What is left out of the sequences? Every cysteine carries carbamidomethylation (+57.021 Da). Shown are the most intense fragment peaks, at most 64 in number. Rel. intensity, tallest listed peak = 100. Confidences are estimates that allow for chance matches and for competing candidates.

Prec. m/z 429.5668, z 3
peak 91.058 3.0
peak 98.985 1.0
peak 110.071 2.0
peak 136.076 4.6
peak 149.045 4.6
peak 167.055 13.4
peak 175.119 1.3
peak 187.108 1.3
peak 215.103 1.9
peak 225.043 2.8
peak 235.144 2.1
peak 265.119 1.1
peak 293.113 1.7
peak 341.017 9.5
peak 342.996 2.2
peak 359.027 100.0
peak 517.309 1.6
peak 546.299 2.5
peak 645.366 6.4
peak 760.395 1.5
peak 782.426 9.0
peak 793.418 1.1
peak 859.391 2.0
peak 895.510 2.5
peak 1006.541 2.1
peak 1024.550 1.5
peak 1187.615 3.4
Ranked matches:
* VYEIHQQITR, probability 0.99
Chemical formula: C57H91N17O17
Monoisotopic mass: 1285.6779 Da
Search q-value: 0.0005
From protein: Blue (type 1) copper domain-containing protein (NCAV_0833, A0A2K5AQU3)
Peak assignments:
110.071 immonium H
136.076 immonium Y
175.119 y1
235.144 a2
517.309 y4
645.366 y5
782.426 y6
895.510 y7
1006.541 y8-18
1024.550 y8
1187.615 y9

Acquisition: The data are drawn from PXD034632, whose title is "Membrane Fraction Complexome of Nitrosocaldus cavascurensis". The analysed material came from Candidatus Nitrosocaldus cavascurensis. Experimental condition: material: cell membrane fraction; medium: freshwater medium with 1 mM ammonium chloride and 1 mM pyruvate; setting: bioreactor batch culture at 68 °C, pH 7.0; extract: n-dodecyl-beta-D-maltoside solubilized membrane proteins, blue-native PAGE gel bands. Digestion enzyme: trypsin. The mass spectrometer used for acquisition was Q Exactive HF. Multiply charged fragments may be listed at their singly charged m/z, since the data were charge-deconvoluted.